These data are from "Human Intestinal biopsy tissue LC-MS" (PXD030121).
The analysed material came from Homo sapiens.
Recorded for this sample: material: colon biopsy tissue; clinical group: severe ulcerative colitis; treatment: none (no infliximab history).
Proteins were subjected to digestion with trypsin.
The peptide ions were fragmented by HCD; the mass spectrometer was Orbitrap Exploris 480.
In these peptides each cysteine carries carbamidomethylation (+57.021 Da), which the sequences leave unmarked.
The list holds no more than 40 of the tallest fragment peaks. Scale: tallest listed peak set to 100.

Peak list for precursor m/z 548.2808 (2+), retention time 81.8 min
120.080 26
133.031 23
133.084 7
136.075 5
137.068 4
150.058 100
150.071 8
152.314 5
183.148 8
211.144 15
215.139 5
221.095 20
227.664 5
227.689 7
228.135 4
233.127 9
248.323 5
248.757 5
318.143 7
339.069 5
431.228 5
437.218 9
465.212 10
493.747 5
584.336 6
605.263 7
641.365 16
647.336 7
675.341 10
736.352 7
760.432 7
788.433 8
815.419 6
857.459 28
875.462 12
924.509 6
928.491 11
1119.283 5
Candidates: {"LPLPYGFSAM": "99%"}
Theoretical neutral mass: 1094.5471 Da | Error: -0.0 ppm | Explained intensity: 65% | Backbone bonds with an ion: 6 of 9 | Taxon: Homo sapiens | Measured neutral mass: 1094.547 Da | Order taken from the database: L1-P2, L3-Y5
Labelled peaks:
y1+ +M	150.06
y2+ +A	221.10
b2+ +LP	211.14
b5+ +LPY	584.34
b6+ +G	641.37
b7+ +F	788.43
b8+ +S	875.46
b8-H2O+	857.46
b9-H2O+	928.49
a2+	183.15
a7+	760.43
int(PYG)	318.14
int(LPYG)	431.23
int(PYGF)	465.21
imm. F	120.08
imm. Y	136.08